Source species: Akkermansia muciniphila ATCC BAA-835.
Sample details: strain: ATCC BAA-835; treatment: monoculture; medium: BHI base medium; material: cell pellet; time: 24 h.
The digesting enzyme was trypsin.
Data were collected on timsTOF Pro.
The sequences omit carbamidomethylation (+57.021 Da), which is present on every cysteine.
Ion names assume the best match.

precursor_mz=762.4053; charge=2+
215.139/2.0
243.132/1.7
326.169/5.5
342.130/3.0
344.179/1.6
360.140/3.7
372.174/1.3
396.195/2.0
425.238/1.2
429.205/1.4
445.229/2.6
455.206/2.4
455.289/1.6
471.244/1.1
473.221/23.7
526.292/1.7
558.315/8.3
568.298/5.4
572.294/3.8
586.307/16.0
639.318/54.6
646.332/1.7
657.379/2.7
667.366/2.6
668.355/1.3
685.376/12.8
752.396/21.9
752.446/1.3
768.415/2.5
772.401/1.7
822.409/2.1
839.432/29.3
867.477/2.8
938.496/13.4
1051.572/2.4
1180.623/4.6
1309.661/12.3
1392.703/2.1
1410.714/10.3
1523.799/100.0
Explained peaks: 639.32 (y5), 752.40 (y6 +L), 839.43 (y7 +S), 938.50 (y8 +V), 1051.57 (y9 +L), 526.29 (y9++), 1180.62 (y10 +E), 1309.66 (y11 +E), 1410.71 (y12 +T), 215.14 (b2 +IT), 344.18 (b3 +E), 473.22 (b4 +E), 586.31 (b5 +L), 685.38 (b6 +V), 772.40 (b7 +S), 396.20 (y3-NH3), 822.41 (y7-NH3), 646.33 (y11-H2O++), 1392.70 (y12-H2O), 326.17 (b3-H2O), 455.21 (b4-H2O), 568.30 (b5-H2O), 667.37 (b6-H2O), 867.48 (b8-H2O), 445.23 (a4), 657.38 (a6), 1523.80 (prec), 243.13 (int(EL)), 342.13 (int(TEE-H2O)), 360.14 (int(TEE)), 372.17 (int(EEL)), 471.24 (int(EELV))
Possible identities:
#1 ITEELVSLPEHTR: near certain
Modified residues: none | Calculated mass: 1522.7991 Da | Precursor mass error: -2.0 ppm | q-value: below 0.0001 | From protein: UvrABC system protein A (Amuc_1452, B2UL01) | Residues: 136-148 | Organism: Akkermansia muciniphila